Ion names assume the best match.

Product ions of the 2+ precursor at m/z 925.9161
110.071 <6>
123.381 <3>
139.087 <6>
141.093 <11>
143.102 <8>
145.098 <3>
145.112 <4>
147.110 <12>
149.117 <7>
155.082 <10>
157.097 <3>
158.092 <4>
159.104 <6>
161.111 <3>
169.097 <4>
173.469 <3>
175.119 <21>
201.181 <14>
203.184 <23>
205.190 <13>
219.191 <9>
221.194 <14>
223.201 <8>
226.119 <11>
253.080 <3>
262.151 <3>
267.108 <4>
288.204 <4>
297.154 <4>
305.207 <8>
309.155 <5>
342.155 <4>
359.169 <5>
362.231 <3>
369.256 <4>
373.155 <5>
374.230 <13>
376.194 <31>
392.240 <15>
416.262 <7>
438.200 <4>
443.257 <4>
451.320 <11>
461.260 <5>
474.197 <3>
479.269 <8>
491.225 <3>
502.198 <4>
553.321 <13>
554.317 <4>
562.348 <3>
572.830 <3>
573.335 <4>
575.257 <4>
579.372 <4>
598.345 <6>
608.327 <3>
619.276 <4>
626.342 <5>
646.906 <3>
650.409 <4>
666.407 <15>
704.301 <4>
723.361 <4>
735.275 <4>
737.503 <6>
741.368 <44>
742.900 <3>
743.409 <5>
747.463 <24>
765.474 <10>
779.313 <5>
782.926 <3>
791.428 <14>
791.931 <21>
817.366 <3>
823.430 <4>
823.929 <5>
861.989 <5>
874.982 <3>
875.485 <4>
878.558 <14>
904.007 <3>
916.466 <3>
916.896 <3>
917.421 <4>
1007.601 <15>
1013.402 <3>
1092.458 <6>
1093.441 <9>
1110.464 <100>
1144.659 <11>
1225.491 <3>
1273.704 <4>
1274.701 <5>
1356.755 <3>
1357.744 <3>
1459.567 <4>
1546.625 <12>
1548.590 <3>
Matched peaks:
mz,ion
175.119,y1
262.151,y2
376.194,y3
491.225,y4
619.276,y5
779.313,y6
1013.402,y8
1110.464,y9
1225.491,y10
1459.567,y12
392.240,b1
479.269,b2
626.342,b3
741.368,b4
158.092,y1-17
359.169,y3-17
474.197,y4-17
1092.458,y9-18
1093.441,y9-17
461.260,b2-18
608.327,b3-18
723.361,b4-18
598.345,a3
916.896,prec-18^2+
917.421,prec-17^2+
735.275,internal-PSFC[+57.0215]QD
Likeliest peptide: [+304.2054]-SSFDPSFC[+57.0215]QDNSR
Confidence: 0.99
PTMs: an iTRAQ 8-plex tag on the N-terminus and carbamidomethylation on C8 | Formula: C70[13C]7H115N22[15N]O28S | Theoretical neutral mass: 1849.8208 Da | Mass error: -1.7 ppm | Intensity explained: 37%

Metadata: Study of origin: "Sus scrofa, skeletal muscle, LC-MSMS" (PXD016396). In terms of species, the sample is from Sus scrofa domesticus. Sample conditions: run type: fraction series; strain: Duroc x Landrace x Large White crossbred; material: longissimus dorsi skeletal muscle; multiplexed diets: control (1.31% lysine), lysine deficiency (0.83% lysine), lysine rescue, pooled reference; fraction: 10. Digestion enzyme: trypsin. Instrument = Orbitrap Fusion; fragmentation = HCD.